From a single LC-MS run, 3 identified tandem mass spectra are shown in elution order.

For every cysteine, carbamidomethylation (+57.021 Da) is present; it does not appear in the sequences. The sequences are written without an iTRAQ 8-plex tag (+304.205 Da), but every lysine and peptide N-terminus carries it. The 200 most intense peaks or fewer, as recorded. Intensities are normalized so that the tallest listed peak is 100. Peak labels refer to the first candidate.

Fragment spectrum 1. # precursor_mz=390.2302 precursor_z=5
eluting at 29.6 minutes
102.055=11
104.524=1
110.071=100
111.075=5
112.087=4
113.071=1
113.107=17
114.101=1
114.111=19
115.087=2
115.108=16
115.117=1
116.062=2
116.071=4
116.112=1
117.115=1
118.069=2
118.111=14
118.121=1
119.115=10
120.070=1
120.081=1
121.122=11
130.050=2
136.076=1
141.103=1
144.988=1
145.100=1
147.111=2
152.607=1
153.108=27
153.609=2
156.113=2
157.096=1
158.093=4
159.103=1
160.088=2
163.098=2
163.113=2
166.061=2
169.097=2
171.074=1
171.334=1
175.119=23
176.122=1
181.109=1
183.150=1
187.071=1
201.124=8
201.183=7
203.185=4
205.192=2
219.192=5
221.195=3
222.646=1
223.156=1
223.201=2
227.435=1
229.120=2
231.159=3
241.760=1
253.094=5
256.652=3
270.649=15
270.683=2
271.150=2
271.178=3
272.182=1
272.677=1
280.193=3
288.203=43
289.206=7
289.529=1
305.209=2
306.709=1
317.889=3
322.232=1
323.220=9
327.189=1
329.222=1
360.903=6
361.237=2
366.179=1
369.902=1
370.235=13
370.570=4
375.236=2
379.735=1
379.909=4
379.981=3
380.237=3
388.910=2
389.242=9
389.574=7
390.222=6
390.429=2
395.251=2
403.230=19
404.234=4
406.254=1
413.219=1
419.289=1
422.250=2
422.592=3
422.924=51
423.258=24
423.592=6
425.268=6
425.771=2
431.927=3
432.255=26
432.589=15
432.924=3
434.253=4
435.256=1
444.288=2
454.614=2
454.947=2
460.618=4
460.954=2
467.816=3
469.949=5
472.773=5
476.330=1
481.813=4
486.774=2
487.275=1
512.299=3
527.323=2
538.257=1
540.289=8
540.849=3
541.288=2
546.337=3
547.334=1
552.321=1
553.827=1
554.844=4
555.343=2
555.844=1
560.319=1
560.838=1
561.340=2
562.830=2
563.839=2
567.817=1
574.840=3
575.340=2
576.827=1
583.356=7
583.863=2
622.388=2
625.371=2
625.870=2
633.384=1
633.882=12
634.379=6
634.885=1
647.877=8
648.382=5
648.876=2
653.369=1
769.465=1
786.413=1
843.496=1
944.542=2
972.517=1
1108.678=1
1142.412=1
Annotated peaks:
- y1, 175.119
- y2, 288.203
- y3, 425.268
- y4, 540.289
- y4²⁺, 270.649
- y5, 653.369
- y5²⁺, 327.189
- b7²⁺, 647.877
- y1-NH3, 158.093
- y2-NH3, 271.178
- internal LDH, 366.179
- imm H, 110.071
- imm R-NH3, 112.087
- reporter, 113.107
- reporter, 114.101
- reporter, 114.111
- reporter, 115.108
- reporter, 115.117
- reporter, 116.112
- reporter, 117.115
- reporter, 118.111
- reporter, 118.121
- reporter, 119.115
- reporter, 121.122
- imm H M+1, 111.075
- y1 M+1, 176.122
- y4²⁺ M+1, 271.150
- y2-NH3 M+1, 272.182
- y2 M+1, 289.206
- y4 M+1, 541.288
- b7²⁺ M+1, 648.382
Candidate: SGNLDKALDHLR, 0.90

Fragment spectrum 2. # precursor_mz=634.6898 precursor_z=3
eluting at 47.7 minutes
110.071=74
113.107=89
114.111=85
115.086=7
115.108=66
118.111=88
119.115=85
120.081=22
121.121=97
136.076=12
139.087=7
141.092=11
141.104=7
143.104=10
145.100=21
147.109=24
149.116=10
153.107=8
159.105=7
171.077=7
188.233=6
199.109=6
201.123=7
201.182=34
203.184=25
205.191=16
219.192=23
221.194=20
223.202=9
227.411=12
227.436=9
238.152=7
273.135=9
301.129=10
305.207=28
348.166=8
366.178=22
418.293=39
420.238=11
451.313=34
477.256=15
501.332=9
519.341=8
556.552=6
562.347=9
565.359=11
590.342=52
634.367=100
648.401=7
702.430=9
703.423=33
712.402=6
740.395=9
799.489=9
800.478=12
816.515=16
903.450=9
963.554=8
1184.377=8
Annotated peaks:
- y1, 451.313
- y2, 565.359
- y3, 712.402
- b1, 420.238
- b2, 477.256
- b3, 590.342
- b4, 703.423
- b5, 816.515
- a3, 562.347
- reporter, 113.107
- reporter, 114.111
- reporter, 115.108
- reporter, 118.111
- reporter, 119.115
- reporter, 121.121
Candidate: DGIILCTLM[Oxidation]NK, 0.99

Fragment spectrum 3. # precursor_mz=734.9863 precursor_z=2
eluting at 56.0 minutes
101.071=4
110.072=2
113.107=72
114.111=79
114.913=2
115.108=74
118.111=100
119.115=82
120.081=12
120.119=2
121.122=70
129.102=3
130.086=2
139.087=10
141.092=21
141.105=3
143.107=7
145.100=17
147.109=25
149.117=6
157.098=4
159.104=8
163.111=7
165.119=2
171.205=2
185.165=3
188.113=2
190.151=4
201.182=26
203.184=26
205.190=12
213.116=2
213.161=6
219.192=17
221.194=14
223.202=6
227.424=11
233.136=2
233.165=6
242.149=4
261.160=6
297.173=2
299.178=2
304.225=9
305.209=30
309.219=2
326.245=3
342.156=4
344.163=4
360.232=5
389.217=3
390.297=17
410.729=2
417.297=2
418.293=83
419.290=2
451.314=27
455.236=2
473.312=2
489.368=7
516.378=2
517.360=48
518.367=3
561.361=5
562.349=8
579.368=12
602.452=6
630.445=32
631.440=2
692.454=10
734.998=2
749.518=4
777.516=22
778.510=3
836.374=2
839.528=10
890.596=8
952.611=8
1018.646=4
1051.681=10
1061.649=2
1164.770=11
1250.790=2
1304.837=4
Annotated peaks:
- y1, 451.314
- y2, 579.368
- y3, 692.454
- y4, 839.528
- y5, 952.611
- y6, 1051.681
- b1, 418.293
- b2, 517.360
- b3, 630.445
- b4, 777.516
- b5, 890.596
- b6, 1018.646
- y2-H2O, 561.361
- y2-NH3, 562.349
- a1, 390.297
- a2, 489.368
- a3, 602.452
- a4, 749.518
- internal LF-CO, 233.165
- internal LQ, 242.149
- internal LF, 261.160
- internal FLQ, 389.217
- internal VLFL, 473.312
- imm Q, 101.071
- tag ion, 305.209
- reporter, 113.107
- reporter, 114.111
- reporter, 115.108
- reporter, 118.111
- reporter, 119.115
- reporter, 120.119
- reporter, 121.122
- b2 M+1, 518.367
Candidate: IVLFLQK, 0.99

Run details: Organism of origin: Capra hircus. Experimental condition: strain: Anhui white goat; material: ovary; itraq mix: prepubertal and pubertal ovaries. Proteolysis was carried out with trypsin. What were the spectra measured on? Q Exactive HF.